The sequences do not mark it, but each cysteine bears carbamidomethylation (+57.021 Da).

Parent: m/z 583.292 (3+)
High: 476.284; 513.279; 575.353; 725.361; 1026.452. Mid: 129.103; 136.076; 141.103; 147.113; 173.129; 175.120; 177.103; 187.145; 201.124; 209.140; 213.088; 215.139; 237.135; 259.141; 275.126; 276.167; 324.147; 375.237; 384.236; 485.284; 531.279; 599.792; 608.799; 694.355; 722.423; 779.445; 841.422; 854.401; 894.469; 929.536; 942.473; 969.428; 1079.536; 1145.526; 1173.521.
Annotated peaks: 173.129 is internal VT-CO, 175.120 is y_1+, 201.124 is internal VT, 213.088 is internal PD, 259.141 is y_2-NH3+, 276.167 is y_2+, 375.237 is y_3+, 384.236 is b_3+, 476.284 is y_4+, 485.284 is a_4+, 513.279 is b_4+, 575.353 is y_5+, 722.423 is y_6+, 725.361 is b_6+, 779.445 is y_7+, 854.401 is b_7+, 894.469 is y_8+, 969.428 is b_8+, 1026.452 is b_9+, 1145.526 is a_10+, 1173.521 is b_10+
Potential peptides: {"LRNEPDEDGFVTVTR": "secure"}
Mods: none; Intensity explained: 76%; Backbone bonds with an ion: 11 of 14; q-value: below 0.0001; From protein: RRM domain-containing protein (FUG_LOCUS35029, A0A4U9EQ52); Protein positions: 259-273; Taxon: Gibberella zeae; Measured neutral mass: 1746.854 Da; Order taken from the database: L1-N3, P5-D6

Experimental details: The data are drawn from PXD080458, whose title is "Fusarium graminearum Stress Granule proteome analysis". Sample species: Fusarium graminearum. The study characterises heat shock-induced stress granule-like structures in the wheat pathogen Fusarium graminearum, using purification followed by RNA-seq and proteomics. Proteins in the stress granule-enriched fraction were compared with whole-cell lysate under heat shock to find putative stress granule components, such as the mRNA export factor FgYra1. Sample conditions: extract: stress granule-enriched fraction. The protease used was trypsin. Instrument = Q Exactive.